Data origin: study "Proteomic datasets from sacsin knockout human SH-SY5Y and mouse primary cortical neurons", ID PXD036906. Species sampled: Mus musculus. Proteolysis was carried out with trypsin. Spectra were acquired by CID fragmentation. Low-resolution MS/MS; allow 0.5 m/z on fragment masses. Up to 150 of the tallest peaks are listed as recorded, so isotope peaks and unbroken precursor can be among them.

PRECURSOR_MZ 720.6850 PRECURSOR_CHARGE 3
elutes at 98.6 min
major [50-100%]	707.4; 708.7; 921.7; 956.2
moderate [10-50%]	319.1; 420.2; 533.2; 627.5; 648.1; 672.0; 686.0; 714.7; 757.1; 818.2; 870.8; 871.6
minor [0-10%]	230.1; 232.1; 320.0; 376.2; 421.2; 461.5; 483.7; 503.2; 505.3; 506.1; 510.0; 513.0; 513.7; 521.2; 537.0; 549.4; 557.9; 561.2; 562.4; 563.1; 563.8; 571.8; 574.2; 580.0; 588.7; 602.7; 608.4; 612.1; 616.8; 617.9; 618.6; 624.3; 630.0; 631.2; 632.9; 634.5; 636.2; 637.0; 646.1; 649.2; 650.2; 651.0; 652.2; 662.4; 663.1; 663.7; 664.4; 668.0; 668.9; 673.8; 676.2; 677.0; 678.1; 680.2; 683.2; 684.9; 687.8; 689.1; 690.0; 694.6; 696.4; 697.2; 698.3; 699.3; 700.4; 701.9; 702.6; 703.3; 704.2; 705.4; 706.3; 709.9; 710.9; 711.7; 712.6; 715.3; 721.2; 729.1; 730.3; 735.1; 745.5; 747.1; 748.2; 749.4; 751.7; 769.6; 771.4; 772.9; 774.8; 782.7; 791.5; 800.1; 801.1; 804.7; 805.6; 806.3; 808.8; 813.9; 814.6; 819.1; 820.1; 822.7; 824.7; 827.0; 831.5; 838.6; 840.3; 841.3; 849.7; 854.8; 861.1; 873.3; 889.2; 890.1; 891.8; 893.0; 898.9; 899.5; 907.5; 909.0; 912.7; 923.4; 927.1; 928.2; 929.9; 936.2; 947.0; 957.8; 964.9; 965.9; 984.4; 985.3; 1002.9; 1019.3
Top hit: (tmt)-NAFDYSGGTEAAVDLTSGR
ID confidence: 0.99
Mods: a TMT 6/10/11-plex tag on the N-terminus | Molecular formula: C89[13C]4H143N24[15N]O34 | Calculated mass: 2159.0334 Da | Error: -0.1 ppm | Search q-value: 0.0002 | Measured neutral mass: 2159.033 Da | Order not shown by the fragments: N1-Y5, S6-A11, G18-R19
Identified fragments:
- y2, 232.1
- y3, 319.1
- y4, 420.2
- y4 isotope, 421.2
- y5, 533.2
- y6, 648.1
- y6 isotope, 649.2
- b11^2, 672.0
- b12^2, 707.4
- precursor-18^3, 714.7
- y7, 747.1
- b13^2, 757.1
- y8, 818.2
- y8 isotope, 819.1
- b5, 840.3
- b5 isotope, 841.3
- b15^2, 870.8
- b16^2, 921.7